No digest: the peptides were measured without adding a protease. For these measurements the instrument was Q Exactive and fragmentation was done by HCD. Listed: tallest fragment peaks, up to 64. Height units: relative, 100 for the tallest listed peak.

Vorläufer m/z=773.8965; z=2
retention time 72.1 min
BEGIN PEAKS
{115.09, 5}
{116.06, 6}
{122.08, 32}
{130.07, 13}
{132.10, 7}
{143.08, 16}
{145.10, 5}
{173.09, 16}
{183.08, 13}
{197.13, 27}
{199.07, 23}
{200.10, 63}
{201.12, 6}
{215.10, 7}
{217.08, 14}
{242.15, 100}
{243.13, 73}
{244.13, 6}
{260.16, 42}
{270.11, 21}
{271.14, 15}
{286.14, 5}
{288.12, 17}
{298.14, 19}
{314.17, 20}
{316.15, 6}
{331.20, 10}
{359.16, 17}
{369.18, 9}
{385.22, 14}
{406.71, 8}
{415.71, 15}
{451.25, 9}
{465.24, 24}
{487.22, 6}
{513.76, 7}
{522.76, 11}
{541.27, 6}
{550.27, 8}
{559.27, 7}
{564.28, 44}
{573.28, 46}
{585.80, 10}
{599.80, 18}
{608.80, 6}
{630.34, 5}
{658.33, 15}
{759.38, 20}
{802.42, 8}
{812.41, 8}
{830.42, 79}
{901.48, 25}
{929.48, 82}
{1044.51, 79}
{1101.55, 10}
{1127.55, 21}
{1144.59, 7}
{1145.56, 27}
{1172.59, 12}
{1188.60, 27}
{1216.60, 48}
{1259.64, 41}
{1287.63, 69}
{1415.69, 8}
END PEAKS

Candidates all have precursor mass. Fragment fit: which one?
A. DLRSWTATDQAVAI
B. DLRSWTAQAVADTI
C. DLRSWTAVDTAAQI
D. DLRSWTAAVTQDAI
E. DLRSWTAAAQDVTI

C (DLRSWTAVDTAAQI). A count of matched b and y ions gives 7 for A, 7 for B, 18 for C, 8 for D and 7 for E.

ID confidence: 0.99
Peaks accounted for: 242.15 = y2-H2O, 929.48 = b8, 1044.51 = b9, 830.42 = b7, 243.13 = y2-NH3, 1287.63 = b12, 200.10 = internal AQ, 1216.60 = b11, 573.28 = b10++, 564.28 = b10-H2O++, 260.16 = y2, 1259.64 = a12, 1145.56 = b10, 1188.60 = a11, 901.48 = a8, 465.24 = b8++, 199.07 = internal DT-H2O, 1127.55 = b10-H2O, 270.11 = internal DTA-H2O, 759.38 = b6, 314.17 = y3-NH3, 298.14 = internal VDT-H2O, 599.80 = b11-H2O++, 359.16 = internal DTAA, 288.12 = internal DTA, 173.09 = internal TA, 143.08 = internal AA, 415.71 = b7++, 658.33 = b5, 271.14 = internal AAQ, 217.08 = internal DT, 385.22 = b3, 522.76 = b9++, 331.20 = y3, 812.41 = b7-H2O, 1415.69 = b13, 802.42 = a7, 406.71 = b7-H2O++, 215.10 = internal VD, 132.10 = y1, 513.76 = b9-H2O++, 201.12 = a2, 608.80 = b11++, 316.15 = internal VDT, 286.14 = internal AVD, 630.34 = a5, 145.10 = internal TA-CO, 115.09 = internal AA-CO